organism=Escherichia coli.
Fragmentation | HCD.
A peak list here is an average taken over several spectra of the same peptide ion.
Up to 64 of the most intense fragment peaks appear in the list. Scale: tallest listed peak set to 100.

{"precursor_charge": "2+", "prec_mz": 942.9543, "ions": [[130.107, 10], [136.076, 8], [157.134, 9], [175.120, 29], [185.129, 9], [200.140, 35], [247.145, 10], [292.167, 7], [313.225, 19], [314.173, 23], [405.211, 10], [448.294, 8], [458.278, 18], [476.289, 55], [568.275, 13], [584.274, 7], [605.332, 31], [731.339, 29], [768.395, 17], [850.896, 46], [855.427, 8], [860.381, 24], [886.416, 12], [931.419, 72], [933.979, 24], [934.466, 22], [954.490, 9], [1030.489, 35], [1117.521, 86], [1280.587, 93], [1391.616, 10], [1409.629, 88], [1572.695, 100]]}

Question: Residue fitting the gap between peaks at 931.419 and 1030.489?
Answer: The gap is 99.070, which matches valine (V), residue mass 99.068.

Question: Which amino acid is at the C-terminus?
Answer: Arginine (R).

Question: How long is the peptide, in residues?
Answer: The peptide has 15 residues.

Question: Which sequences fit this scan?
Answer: LAKYEYSVAEYYTER
How sure: 99%

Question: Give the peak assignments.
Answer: 136.076 imm(Y); 157.134 a2; 175.120 y1; 185.129 b2; 200.140 internal AK; 292.167 internal KY; 313.225 b3; 405.211 y3; 448.294 a4; 458.278 b4-H2O; 476.289 b4; 568.275 y4; 584.274 internal KYEY; 605.332 b5; 731.339 y5; 768.395 b6; 850.896 y13²⁺; 855.427 b7; 860.381 y6; 886.416 y14²⁺; 931.419 y7; 954.490 b8; 1030.489 y8; 1117.521 y9; 1280.587 y10; 1391.616 y11-H2O; 1409.629 y11; 1572.695 y12

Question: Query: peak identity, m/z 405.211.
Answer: The peak at m/z 405.211 is the ion y3, which here means the last 3 residues (TER), charge 1+.

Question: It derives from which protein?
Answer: Outer membrane protein assembly factor BamD (bamD, P0AC02), residues 174 to 188.